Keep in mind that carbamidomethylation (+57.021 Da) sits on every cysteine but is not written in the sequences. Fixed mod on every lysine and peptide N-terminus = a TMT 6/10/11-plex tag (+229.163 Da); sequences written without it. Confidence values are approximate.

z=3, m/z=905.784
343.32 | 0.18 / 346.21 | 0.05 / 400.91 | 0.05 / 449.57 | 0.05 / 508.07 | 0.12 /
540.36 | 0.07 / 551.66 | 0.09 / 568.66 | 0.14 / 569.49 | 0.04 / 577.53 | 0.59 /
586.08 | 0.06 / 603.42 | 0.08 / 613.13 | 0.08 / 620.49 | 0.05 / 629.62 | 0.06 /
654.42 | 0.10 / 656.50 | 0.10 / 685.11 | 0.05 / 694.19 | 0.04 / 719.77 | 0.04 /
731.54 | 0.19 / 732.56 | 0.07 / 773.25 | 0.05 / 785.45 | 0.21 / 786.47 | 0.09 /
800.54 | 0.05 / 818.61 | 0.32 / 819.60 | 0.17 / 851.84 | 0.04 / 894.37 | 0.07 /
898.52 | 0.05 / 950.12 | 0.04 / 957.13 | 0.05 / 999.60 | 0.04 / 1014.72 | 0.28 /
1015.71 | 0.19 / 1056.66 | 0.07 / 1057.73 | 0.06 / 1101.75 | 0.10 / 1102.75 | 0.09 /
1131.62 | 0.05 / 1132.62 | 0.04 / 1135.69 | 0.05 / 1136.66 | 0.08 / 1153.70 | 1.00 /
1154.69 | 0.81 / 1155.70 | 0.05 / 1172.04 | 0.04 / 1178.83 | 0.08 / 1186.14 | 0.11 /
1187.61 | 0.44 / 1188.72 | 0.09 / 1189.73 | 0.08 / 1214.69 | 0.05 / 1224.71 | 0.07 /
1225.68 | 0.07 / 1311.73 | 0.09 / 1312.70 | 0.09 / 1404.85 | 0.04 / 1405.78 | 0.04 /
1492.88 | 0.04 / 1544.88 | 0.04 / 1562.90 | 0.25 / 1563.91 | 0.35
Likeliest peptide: IPYQSPVSSSESAPGTIMNGHGGGR
Confidence: 99%
Formula: C112[13C]4H184N33[15N]O39S | Theoretical neutral mass: 2714.3285 Da | Organism: Homo sapiens | Order not shown by the fragments: P2-Y3, P6-V7, S9-E11, G20-H21, G22-R25
Labelled peaks:
343.32 | 0.18 <b(1)> / 346.21 | 0.05 <y(4)> / 400.91 | 0.05 <n/a> / 449.57 | 0.05 <n/a> / 508.07 | 0.12 <b(7)++> /
540.36 | 0.07 <y(6)> / 551.66 | 0.09 <b(8)++> / 568.66 | 0.14 <n/a> / 569.49 | 0.04 <n/a> / 577.53 | 0.59 <y(12)++> /
586.08 | 0.06 <n/a> / 603.42 | 0.08 <b(3)> / 613.13 | 0.08 <y(13)++> / 620.49 | 0.05 <n/a> / 629.62 | 0.06 <n/a> /
654.42 | 0.10 <y(7)> / 656.50 | 0.10 <y(14)++> / 685.11 | 0.05 <n/a> / 694.19 | 0.04 <n/a> / 719.77 | 0.04 <n/a> /
731.54 | 0.19 <b(4)> / 732.56 | 0.07 <b(4) isotope> / 773.25 | 0.05 <n/a> / 785.45 | 0.21 <y(8)> / 786.47 | 0.09 <y(8) isotope> /
800.54 | 0.05 <b(5)-H2O> / 818.61 | 0.32 <b(5)> / 819.60 | 0.17 <b(5) isotope> / 851.84 | 0.04 <n/a> / 894.37 | 0.07 <n/a> /
898.52 | 0.05 <y(9)> / 950.12 | 0.04 <n/a> / 957.13 | 0.05 <b(17)-H2O++> / 999.60 | 0.04 <y(10)> / 1014.72 | 0.28 <b(7)> /
1015.71 | 0.19 <b(7) isotope> / 1056.66 | 0.07 <y(11)> / 1057.73 | 0.06 <y(11) isotope> / 1101.75 | 0.10 <b(8)> / 1102.75 | 0.09 <b(8) isotope> /
1131.62 | 0.05 <n/a> / 1132.62 | 0.04 <n/a> / 1135.69 | 0.05 <y(12)-H2O> / 1136.66 | 0.08 <y(12)-NH3> / 1153.70 | 1.00 <y(12)> /
1154.69 | 0.81 <y(12) isotope> / 1155.70 | 0.05 <n/a> / 1172.04 | 0.04 <n/a> / 1178.83 | 0.08 <n/a> / 1186.14 | 0.11 <n/a> /
1187.61 | 0.44 <n/a> / 1188.72 | 0.09 <n/a> / 1189.73 | 0.08 <n/a> / 1214.69 | 0.05 <n/a> / 1224.71 | 0.07 <y(13)> /
1225.68 | 0.07 <y(13) isotope> / 1311.73 | 0.09 <y(14)> / 1312.70 | 0.09 <y(14) isotope> / 1404.85 | 0.04 <b(11)> / 1405.78 | 0.04 <b(11) isotope> /
1492.88 | 0.04 <n/a> / 1544.88 | 0.04 <b(13)-H2O> / 1562.90 | 0.25 <b(13)> / 1563.91 | 0.35 <n/a>

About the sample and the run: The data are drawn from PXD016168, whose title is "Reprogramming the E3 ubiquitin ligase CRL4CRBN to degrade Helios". The sample under study is from Homo sapiens. The sample: run type: fraction series; strain: Jurkat; material: cells; health: T-cell acute lymphoblastic leukemia cell line; time: 4 hours; tmt channels: vehicle (DMSO) x3, ALV1 1 µM, ALV2 1 µM; fraction: 19. Digest: trypsin. These are CID spectra acquired on Orbitrap Fusion Lumos. Fragment tolerance: 0.5 m/z.